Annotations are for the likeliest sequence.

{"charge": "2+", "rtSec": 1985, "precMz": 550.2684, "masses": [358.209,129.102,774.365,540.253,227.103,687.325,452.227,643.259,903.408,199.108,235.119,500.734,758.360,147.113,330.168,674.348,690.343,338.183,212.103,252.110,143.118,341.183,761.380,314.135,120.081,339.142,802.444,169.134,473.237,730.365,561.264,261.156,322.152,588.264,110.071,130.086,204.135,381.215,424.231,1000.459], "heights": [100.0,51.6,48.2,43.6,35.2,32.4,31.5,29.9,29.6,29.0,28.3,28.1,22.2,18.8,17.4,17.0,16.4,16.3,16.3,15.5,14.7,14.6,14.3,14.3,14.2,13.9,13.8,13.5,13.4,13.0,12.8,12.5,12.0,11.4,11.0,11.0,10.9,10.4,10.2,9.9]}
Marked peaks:
mz,ion
147.113,y1
261.156,y2
358.209,y3
473.237,y4
588.264,y5
774.365,y7
903.408,y8
1000.459,y9
500.734,y9 2+
129.102,y1-H2O
130.086,y1-NH3
341.183,y3-NH3
169.134,a2
314.135,internal PES
643.259,internal PESVDD
First choice: VPESVDDPNK (very strong)
PTMs: none
Monoisotopic mass: 1098.5193 Da
Mass error: +2.7 ppm
Protein match: UDP-glucose 4-epimerase (galE, D5RBX1)
Species: Fusobacterium nucleatum
Likely co-fragmented peptide: GGGRPDFAQAGGKDEGK/3 at m/z 549.60, with y2 204.135, b6 540.253, b7 687.325, y7 690.343, b8 758.360, y8 761.380

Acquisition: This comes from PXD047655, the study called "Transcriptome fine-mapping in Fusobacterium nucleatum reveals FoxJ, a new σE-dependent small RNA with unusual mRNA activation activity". Derived from Fusobacterium nucleatum subsp. nucleatum ATCC 23726. Conditions of this sample: strain: ATCC 23726; material: cells; genome: NZ_CP028109.1. Enzymatic digestion was performed using trypsin. The spectra come from Orbitrap Fusion, and fragmentation was by HCD.